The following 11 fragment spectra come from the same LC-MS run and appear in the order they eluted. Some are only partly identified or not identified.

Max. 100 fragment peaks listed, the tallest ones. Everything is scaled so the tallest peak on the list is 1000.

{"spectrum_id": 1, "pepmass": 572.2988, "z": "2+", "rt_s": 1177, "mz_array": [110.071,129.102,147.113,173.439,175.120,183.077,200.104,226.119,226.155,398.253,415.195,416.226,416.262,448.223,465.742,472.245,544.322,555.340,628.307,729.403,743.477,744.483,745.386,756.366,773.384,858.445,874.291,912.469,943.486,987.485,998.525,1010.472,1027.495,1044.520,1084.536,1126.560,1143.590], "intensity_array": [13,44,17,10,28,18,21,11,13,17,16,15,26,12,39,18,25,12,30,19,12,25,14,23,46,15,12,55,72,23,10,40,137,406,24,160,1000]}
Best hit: REEVNQRNV 90%
Intensity explained: 48%
Bond coverage: 6 of 8
Organism: Homo sapiens
Observed mass: 1142.583 Da
Annotated peaks:
b(3): 415.195
b(7)-NH3++: 448.223
b(5): 628.307
y(6): 729.403
b(6): 756.366
y(7): 858.445
b(7): 912.469
y(8): 987.485
prec: 1143.590

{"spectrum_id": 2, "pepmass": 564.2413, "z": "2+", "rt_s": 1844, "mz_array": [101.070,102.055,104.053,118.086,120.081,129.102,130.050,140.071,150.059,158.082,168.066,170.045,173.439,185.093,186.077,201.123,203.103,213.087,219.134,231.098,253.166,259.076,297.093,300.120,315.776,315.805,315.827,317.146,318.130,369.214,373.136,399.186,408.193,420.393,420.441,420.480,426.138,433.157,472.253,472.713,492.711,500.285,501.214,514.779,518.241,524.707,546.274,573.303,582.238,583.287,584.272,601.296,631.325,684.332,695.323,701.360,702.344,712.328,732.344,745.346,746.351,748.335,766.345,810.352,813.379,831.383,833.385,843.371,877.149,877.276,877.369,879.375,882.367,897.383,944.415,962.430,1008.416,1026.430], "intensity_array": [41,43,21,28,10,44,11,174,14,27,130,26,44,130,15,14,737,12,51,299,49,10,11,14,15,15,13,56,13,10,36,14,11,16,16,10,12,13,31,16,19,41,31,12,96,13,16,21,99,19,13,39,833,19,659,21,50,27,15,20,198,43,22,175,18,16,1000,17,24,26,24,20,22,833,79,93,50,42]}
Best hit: TESDIREMM[Oxidation] 55% / TESDIREM[Oxidation]M 45%
The fragments leave the site open.
Organism: Homo sapiens
Observed mass: 1126.468 Da
Annotated peaks under the best match:
imm. E: 102.055
imm. M: 104.053
a(2): 203.103
b(2)-H2O: 213.087
b(2): 231.098
y(2): 297.093
b(3)-H2O: 300.120
b(3): 318.130
y(3): 426.138
b(4): 433.157
int SDIR: 472.253
b(8)-H2O++: 472.713
y(4)-CH4SO: 518.241
y(4): 582.238
y(5)-CH4SO: 631.325
b(6)-H2O: 684.332
y(5): 695.323
b(6): 702.344
y(6)-CH4SO: 746.351
y(6): 810.352
b(7)-H2O: 813.379
b(7): 831.383
y(7)-CH4SO: 833.385
y(7)-H2O: 879.375
y(7): 897.383
b(8)-H2O: 944.415
b(8): 962.430
y(8)-H2O: 1008.416
y(8): 1026.430

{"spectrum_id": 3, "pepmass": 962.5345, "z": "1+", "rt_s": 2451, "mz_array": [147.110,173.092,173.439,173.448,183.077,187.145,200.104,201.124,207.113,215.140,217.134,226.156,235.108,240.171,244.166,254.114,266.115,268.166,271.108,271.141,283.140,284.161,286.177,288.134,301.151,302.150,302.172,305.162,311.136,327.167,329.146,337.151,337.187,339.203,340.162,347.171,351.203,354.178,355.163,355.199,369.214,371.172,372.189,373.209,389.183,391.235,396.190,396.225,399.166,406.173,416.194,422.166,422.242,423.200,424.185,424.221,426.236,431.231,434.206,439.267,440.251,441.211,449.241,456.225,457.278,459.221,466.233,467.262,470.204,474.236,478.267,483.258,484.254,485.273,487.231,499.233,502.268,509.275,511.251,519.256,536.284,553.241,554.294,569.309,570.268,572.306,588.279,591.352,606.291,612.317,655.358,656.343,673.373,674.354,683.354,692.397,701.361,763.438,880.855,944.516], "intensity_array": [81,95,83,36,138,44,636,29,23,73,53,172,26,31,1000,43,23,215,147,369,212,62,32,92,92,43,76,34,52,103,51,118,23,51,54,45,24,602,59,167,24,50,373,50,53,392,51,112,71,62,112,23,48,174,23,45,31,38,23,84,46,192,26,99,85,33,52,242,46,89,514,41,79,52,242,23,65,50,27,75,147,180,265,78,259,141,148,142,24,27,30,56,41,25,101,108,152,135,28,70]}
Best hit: AQATISFPK 99%
Intensity explained: 58%
Bond coverage: 6 of 8
Organism: Homo sapiens
Observed mass: 961.527 Da
Annotated peaks:
int AT: 173.092
int TI-CO: 187.145
b(2): 200.104
int IS: 201.124
int SF-CO: 207.113
int TI: 215.140
y(2)-H2O: 226.156
int SF: 235.108
y(2): 244.166
int ATI-H2O: 268.166
b(3): 271.141
int QAT-H2O: 283.140
int TIS-H2O: 284.161
int ATI: 286.177
int QAT: 301.151
int TIS: 302.172
b(4)-H2O: 354.178
b(4)-NH3: 355.163
b(4): 372.189
int ATIS: 373.209
y(3): 391.235
int TISF: 449.241
a(5): 457.278
b(5)-H2O: 467.262
y(4): 478.267
b(5): 485.273
b(6)-H2O: 554.294
b(6): 572.306
y(5): 591.352
y(6): 692.397
b(7)-H2O: 701.361
y(7): 763.438
prec-H2O: 944.516

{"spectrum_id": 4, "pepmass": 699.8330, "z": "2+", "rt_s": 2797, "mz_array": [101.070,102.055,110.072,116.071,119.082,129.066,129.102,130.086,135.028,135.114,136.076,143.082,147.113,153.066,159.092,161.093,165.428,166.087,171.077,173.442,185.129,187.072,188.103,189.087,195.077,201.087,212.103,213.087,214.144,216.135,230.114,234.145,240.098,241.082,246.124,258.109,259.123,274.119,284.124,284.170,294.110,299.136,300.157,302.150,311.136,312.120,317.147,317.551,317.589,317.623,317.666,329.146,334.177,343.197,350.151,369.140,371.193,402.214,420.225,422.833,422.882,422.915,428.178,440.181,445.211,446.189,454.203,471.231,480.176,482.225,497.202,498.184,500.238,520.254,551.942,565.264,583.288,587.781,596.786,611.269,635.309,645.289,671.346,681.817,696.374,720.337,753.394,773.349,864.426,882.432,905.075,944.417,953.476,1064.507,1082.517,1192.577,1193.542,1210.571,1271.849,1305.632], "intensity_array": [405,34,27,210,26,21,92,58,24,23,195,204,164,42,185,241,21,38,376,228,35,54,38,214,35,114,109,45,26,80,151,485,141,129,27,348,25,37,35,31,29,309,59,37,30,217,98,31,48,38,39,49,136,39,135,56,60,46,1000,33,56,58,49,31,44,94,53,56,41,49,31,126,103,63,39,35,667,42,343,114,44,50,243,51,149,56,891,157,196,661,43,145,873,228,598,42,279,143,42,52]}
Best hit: STQEAEGLYWSK 99%
Intensity explained: 75%
Bond coverage: 10 of 11
Organism: Homo sapiens
Observed mass: 1397.651 Da
Annotated peaks:
imm. Q: 101.070
imm. E: 102.055
y(1)-H2O: 129.102
y(1)-NH3: 130.086
imm. Y: 136.076
y(1): 147.113
imm. W: 159.092
a(2): 161.093
b(2)-H2O: 171.077
int EG: 187.072
b(2): 189.087
int EA: 201.087
int TQ-H2O: 212.103
y(2)-H2O: 216.135
int TQ: 230.114
y(2): 234.145
int QE-H2O: 240.098
int WS-CO: 246.124
int QE: 258.109
int WS: 274.119
b(3)-H2O: 299.136
int EGL: 300.157
int QEA-H2O: 311.136
b(3): 317.147
int QEA: 329.146
int GLY: 334.177
int YW: 350.151
int AEGL: 371.193
y(3)-H2O: 402.214
y(3): 420.225
b(4)-H2O: 428.178
b(4): 446.189
int GLYW: 520.254
y(4): 583.288
y(10)-H2O++: 596.786
y(5): 696.374
y(6): 753.394
y(7)-H2O: 864.426
y(7): 882.432
y(8): 953.476
y(9)-H2O: 1064.507
y(9): 1082.517
y(10)-NH3: 1193.542
y(10): 1210.571

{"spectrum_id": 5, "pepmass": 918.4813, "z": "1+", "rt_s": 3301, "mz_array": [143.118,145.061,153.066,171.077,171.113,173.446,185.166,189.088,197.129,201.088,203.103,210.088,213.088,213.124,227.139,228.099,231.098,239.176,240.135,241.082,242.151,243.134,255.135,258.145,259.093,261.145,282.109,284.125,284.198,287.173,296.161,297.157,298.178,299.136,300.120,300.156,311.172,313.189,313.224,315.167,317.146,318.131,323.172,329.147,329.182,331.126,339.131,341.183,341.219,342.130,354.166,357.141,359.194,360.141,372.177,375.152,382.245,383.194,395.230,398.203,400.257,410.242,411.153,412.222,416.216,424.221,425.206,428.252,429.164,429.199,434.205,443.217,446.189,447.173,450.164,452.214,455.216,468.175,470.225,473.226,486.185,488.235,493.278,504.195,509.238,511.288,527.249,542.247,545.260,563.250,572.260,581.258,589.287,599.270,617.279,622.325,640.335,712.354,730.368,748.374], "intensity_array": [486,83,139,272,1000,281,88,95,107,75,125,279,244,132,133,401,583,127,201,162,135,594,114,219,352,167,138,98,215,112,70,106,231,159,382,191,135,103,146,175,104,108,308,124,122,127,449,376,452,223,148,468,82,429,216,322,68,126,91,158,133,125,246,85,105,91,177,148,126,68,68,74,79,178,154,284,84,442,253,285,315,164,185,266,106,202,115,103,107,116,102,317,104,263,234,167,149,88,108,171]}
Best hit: AVIGSTEEL 99%
Intensity explained: 24%
Bond coverage: 5 of 8
Organism: Homo sapiens
Observed mass: 917.474 Da
Annotated peaks:
a(2): 143.118
b(2): 171.113
y(2)-H2O: 243.134
y(2): 261.145
b(3): 284.198
a(4): 313.224
b(4): 341.219
y(3)-H2O: 372.177
a(5): 400.257
b(5)-H2O: 410.242
b(5): 428.252
y(4)-H2O: 473.226
b(6)-H2O: 511.288
y(6)-H2O: 617.279
b(7)-H2O: 640.335
y(7)-H2O: 730.368
y(7): 748.374

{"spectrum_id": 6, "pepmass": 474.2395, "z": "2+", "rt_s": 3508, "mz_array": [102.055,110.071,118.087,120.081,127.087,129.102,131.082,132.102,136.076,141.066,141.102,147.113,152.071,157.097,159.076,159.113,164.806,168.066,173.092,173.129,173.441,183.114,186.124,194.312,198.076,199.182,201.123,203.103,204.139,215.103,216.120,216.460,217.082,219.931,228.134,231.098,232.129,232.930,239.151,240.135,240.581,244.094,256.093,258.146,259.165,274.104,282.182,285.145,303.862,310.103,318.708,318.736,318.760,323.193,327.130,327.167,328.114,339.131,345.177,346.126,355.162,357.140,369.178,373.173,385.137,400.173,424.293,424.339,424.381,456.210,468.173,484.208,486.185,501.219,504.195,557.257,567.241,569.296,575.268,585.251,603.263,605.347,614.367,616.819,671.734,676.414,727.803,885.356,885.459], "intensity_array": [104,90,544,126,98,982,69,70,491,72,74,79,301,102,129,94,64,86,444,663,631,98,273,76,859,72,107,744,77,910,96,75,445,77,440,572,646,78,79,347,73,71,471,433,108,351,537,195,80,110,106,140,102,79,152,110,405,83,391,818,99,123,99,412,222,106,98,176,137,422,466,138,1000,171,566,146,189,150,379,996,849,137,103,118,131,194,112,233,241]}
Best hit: TEDTGVLNV 99%
Intensity explained: 43%
Bond coverage: 6 of 8
Organism: Homo sapiens
Observed mass: 946.464 Da
Annotated peaks:
imm. E: 102.055
y(1): 118.087
a(2): 203.103
y(2)-NH3: 215.103
b(2): 231.098
y(2): 232.129
int TGV-H2O: 240.135
int DTG-H2O: 256.093
int TGV: 258.146
int DTG: 274.104
b(3)-H2O: 328.114
b(3): 346.126
int DTGV: 373.173
b(5)-H2O: 486.185
b(5): 504.195
a(6): 575.268
b(6)-H2O: 585.251
b(6): 603.263

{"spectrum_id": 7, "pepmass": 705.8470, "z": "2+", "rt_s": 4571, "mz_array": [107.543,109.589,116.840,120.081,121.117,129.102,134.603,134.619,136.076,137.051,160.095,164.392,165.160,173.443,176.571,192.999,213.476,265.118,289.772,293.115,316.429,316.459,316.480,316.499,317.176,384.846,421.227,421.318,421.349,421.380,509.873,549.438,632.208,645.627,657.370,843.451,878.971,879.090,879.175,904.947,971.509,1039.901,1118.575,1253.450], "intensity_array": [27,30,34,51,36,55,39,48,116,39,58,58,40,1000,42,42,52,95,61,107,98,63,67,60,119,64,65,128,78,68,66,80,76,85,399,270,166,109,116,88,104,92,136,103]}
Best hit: YEFQWGPRTNL 90%
Intensity explained: 27%
Bond coverage: 4 of 10
Organism: Homo sapiens
Observed mass: 1409.679 Da
Annotated peaks:
imm. F: 120.081
imm. Y: 136.076
a(2): 265.118
b(2): 293.115
y(6): 657.370
y(7): 843.451
y(8): 971.509
y(9): 1118.575

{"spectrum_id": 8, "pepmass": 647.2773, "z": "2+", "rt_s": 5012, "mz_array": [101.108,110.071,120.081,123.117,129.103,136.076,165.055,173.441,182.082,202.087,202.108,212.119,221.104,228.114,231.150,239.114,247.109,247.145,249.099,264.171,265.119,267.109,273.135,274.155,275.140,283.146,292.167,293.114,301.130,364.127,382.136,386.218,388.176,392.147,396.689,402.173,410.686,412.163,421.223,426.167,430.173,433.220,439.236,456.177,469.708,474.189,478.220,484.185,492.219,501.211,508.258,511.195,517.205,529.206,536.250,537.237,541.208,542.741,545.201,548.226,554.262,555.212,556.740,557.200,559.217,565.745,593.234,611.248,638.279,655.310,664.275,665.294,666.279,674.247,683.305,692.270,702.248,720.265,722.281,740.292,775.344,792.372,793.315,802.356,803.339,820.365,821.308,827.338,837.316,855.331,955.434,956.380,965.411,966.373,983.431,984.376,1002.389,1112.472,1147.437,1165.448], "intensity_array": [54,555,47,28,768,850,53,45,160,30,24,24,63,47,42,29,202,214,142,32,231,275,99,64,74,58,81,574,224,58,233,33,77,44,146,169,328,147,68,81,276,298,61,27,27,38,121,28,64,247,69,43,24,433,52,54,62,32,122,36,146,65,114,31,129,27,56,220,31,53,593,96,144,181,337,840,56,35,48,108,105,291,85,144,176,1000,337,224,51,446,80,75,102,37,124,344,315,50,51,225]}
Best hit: KYFDEHYEY 99%
Intensity explained: 62%
Bond coverage: 8 of 8
Organism: Homo sapiens
Observed mass: 1292.540 Da
Annotated peaks:
a(1): 101.108
imm. H: 110.071
imm. F: 120.081
imm. Y: 136.076
y(1): 182.082
int EH-CO: 239.114
int EH-H2O: 249.099
a(2): 264.171
int EH: 267.109
int HY-CO: 273.135
b(2)-H2O: 274.155
b(2)-NH3: 275.140
b(2): 292.167
y(2)-H2O: 293.114
int HY: 301.130
int DEH-H2O: 364.127
int DEH: 382.136
int FDE: 392.147
b(6)-NH3++: 402.173
b(6)++: 410.686
int EHY-H2O: 412.163
b(3)-H2O: 421.223
int YFD: 426.167
int EHY: 430.173
b(3): 439.236
y(3)-H2O: 456.177
y(3): 474.189
b(7)++: 492.219
int FDEH: 529.206
b(4)-H2O: 536.250
b(4)-NH3: 537.237
int DEHY: 545.201
b(8)-NH3++: 548.226
b(4): 554.262
int YFDE: 555.212
b(8)++: 556.740
int EHYE: 559.217
y(4)-H2O: 593.234
y(4): 611.248
a(5): 655.310
b(5)-H2O: 665.294
b(5)-NH3: 666.279
b(5): 683.305
y(5)-H2O: 722.281
y(5): 740.292
a(6): 792.372
b(6)-H2O: 802.356
b(6)-NH3: 803.339
b(6): 820.365
a(7): 955.434
b(7)-H2O: 965.411
b(7): 983.431
y(7)-H2O: 984.376
y(7): 1002.389
b(8): 1112.472
y(8)-H2O: 1147.437
y(8): 1165.448

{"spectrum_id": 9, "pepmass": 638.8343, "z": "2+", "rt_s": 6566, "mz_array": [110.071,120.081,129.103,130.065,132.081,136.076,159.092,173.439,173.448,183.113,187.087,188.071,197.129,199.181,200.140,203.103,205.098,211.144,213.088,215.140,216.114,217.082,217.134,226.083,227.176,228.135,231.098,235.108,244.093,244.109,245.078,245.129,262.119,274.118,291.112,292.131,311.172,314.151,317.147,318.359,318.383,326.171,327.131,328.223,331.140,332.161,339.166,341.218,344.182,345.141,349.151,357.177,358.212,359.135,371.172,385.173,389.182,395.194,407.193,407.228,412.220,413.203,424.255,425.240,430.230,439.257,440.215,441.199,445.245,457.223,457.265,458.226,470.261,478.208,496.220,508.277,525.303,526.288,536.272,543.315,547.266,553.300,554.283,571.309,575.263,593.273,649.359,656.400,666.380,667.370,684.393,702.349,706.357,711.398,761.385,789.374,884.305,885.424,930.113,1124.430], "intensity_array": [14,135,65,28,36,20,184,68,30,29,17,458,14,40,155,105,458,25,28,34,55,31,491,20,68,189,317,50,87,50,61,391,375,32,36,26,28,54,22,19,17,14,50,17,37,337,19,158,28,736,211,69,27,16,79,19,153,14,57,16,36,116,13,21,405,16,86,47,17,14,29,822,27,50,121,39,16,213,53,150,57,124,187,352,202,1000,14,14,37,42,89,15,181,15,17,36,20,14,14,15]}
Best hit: TENIIIPFSGW 99%
Intensity explained: 81%
Bond coverage: 9 of 10
Organism: Homo sapiens
Observed mass: 1275.654 Da
Annotated peaks:
imm. F: 120.081
imm. W: 159.092
y(1)-H2O: 187.087
int II-CO: 199.181
int NI-CO: 200.140
a(2): 203.103
y(1): 205.098
int IP: 211.144
b(2)-H2O: 213.088
int PF-CO: 217.134
int EN-H2O: 226.083
int II: 227.176
int NI: 228.135
b(2): 231.098
int FS: 235.108
int EN: 244.093
y(2)-H2O: 244.109
int PF: 245.129
y(2): 262.119
int FSG-H2O: 274.118
int FSG: 292.131
int PFS-H2O: 314.151
a(3): 317.147
b(3)-H2O: 327.131
y(3)-H2O: 331.140
int PFS: 332.161
int ENI-H2O: 339.166
int NII: 341.218
b(3): 345.141
y(3): 349.151
int ENI: 357.177
int IPF: 358.212
int PFSG: 389.182
a(4): 430.230
b(4)-H2O: 440.215
b(4)-NH3: 441.199
int IPFS: 445.245
b(4): 458.226
int ENII: 470.261
y(4)-H2O: 478.208
y(4): 496.220
a(5): 543.315
b(5)-H2O: 553.300
b(5)-NH3: 554.283
b(5): 571.309
y(5)-H2O: 575.263
y(5): 593.273
a(6): 656.400
b(6)-H2O: 666.380
b(6)-NH3: 667.370
b(6): 684.393
y(6): 706.357

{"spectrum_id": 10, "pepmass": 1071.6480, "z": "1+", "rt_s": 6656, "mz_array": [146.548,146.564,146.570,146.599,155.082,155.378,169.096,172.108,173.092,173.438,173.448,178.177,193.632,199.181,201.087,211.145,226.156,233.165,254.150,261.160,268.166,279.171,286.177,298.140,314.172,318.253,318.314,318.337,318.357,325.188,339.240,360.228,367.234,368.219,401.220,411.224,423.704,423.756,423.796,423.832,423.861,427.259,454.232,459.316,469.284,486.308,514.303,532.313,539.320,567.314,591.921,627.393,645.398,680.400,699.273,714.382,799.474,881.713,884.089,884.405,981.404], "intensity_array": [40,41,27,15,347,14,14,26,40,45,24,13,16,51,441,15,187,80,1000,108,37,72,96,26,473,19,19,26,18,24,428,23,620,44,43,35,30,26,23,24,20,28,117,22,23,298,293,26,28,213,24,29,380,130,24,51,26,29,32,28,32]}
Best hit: AEIIPGVLFI 98%
Intensity explained: 57%
Bond coverage: 5 of 9
Organism: Homo sapiens
Observed mass: 1070.641 Da
Annotated peaks:
a(2): 173.092
b(2): 201.087
int PGV: 254.150
y(2)-H2O: 261.160
int IPG: 268.166
y(2): 279.171
a(3): 286.177
b(3): 314.172
int VLF: 360.228
int IPGV: 367.234
b(4): 427.259
int PGVLF: 514.303
y(6): 645.398
b(7): 680.400

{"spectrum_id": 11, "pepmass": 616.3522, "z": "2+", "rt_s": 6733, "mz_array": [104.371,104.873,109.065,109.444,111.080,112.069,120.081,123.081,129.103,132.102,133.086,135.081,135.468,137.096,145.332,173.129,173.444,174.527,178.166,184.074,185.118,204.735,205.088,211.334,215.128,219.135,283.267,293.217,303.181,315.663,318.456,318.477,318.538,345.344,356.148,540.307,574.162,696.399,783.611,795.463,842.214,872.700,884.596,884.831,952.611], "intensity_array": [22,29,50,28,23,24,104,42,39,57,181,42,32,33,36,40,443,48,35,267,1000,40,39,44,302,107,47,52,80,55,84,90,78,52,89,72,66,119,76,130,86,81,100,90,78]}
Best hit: KVPEELVFASL 90%
Intensity explained: 11%
Bond coverage: 4 of 10
Organism: Homo sapiens
Observed mass: 1230.690 Da
Annotated peaks:
imm. F: 120.081
y(1): 132.102
y(2): 219.135
b(6): 696.399
b(7): 795.463

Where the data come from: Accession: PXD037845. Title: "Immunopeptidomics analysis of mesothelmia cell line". Sampled organism(s): Homo sapiens. Cryomilled cells lysed in IGEPAL buffer; HLA-I complexes captured with W6/32 antibody, eluted with 10% acetic acid, RP-HPLC fractionated into 48 fractions concatenated to 10; nanoLC C18 Orbitrap Fusion DDA, HCD, no enzyme. Prep note: protease digestion skipped. Instrument for these spectra: Orbitrap Fusion.